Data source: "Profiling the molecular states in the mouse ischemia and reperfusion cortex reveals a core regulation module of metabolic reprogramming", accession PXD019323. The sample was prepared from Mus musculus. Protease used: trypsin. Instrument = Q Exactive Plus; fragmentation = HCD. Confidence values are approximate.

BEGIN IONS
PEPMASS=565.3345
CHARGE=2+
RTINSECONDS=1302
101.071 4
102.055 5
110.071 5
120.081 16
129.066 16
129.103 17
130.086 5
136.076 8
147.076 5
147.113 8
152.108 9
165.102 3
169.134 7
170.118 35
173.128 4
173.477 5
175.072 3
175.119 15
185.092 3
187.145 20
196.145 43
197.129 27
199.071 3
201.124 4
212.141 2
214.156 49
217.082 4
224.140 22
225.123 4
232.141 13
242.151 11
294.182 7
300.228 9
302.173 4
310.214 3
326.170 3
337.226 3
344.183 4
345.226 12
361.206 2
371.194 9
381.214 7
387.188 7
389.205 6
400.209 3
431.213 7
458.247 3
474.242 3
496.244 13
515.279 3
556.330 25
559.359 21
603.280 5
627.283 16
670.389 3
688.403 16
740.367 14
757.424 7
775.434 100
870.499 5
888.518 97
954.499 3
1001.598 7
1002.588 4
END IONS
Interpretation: QIISEK[hydroxyisobutyryl]LGR, probability 90%
Mods: hydroxyisobutyrylation on K6 | Elemental formula: C49H88N14O16 | Calculated monoisotopic mass: 1128.6503 Da | Precursor mass error: +3.7 ppm | Intensity explained: 55% | Cleavages seen: 8 of 8 | Residues whose order the peaks leave open: none
Labelled peaks: [(101.07, "a1"), (102.06, "imm E"), (173.13, "internal-IS-CO"), (175.12, "y1"), (199.07, "internal-SE-H2O"), (201.12, "internal-IS"), (214.16, "a2"), (217.08, "internal-SE"), (224.14, "b2-H2O"), (225.12, "b2-NH3"), (232.14, "y2"), (242.15, "b2"), (326.17, "internal-EK[hydroxyisobutyryl]-H2O"), (337.23, "b3-H2O"), (344.18, "internal-EK[hydroxyisobutyryl]"), (345.23, "y3"), (431.21, "internal-SEK[hydroxyisobutyryl]"), (556.33, "p-H2O++"), (559.36, "y4"), (670.39, "y5-H2O"), (688.40, "y5"), (757.42, "y6-H2O"), (775.43, "y6"), (870.50, "y7-H2O"), (888.52, "y7"), (1001.60, "y8")]